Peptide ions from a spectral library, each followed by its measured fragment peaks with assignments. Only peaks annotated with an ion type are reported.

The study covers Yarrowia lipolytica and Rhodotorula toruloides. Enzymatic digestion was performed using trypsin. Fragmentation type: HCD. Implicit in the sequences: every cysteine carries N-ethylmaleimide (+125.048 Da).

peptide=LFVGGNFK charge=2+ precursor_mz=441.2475
120.080 32 F immonium
129.101 2 y1-H2O
147.112 2 y1
219.148 5 int(FV-CO)
229.092 3 int(GGN)
233.163 67 a2
247.143 2 int(FV)
261.158 29 b2
294.180 6 y2
311.170 1 y6 2+
328.160 3 int(VGGN)
376.160 3 int(GGNF)
391.196 1 y3-NH3
408.223 2 y3
447.234 3 y4-H2O
448.219 1 y4-NH3
465.245 5 y4
505.240 2 y5-NH3
522.266 47 y5
604.307 3 y6-NH3
621.334 100 y6
768.403 27 y7
Certainty: 99%

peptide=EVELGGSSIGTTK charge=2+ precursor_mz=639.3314
129.102 2 y1-H2O
130.086 1 y1-NH3
147.113 3 y1
201.124 31 a2
211.108 15 b2-H2O
215.139 6 int(EL-CO)
225.124 2 int(EL-H2O)
229.119 17 b2
243.134 5 int(EL)
248.160 5 y2
300.157 2 int(ELG)
340.151 18 b3-H2O
349.206 2 y3
358.162 20 b3
388.221 2 y4-H2O
395.208 2 y9-H2O 2+
406.232 14 y4
453.238 3 b4-H2O
460.758 6 y10 2+
471.246 2 b4
519.315 4 y5
606.351 7 y6
630.329 3 precursor-H2O 2+
693.382 7 y7
750.403 27 y8
789.415 6 y9-H2O
807.425 100 y9
920.510 37 y10
1031.541 5 y11-H2O
1049.552 34 y11
Certainty: 99%

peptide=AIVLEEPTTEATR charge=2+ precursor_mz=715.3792
157.133 40 a2
173.091 3 int(AT)
175.119 13 y1
185.129 42 b2
185.165 12 int(IV-CO)
213.160 12 int(IV)
243.134 9 int(LE)
284.198 49 b3
300.156 5 int(PTT)
342.204 8 int(VLE)
347.206 5 y3
388.203 7 y7 2+
397.280 8 b4
476.246 4 y4
526.326 5 b5
573.785 5 y10 2+
775.398 100 y7
886.429 4 y8-H2O
904.441 54 y8
1015.471 8 y9-H2O
1033.483 76 y9
1146.568 50 y10
1245.638 24 y11
Certainty: 99%

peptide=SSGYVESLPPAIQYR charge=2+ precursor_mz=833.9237
136.074 5 Y immonium
175.118 2 y1
214.081 3 b3-H2O
229.119 2 int(VE)
367.159 5 a4
377.139 3 b4-H2O
395.155 5 b4
466.235 3 y3
476.211 3 b5-H2O
494.217 2 b5
710.294 3 b7
747.408 5 y6
805.376 5 b8-H2O
827.433 2 y7-NH3
844.462 100 y7
957.537 8 y8
1044.568 14 y9
1173.615 20 y10
1272.684 8 y11
Certainty: 99%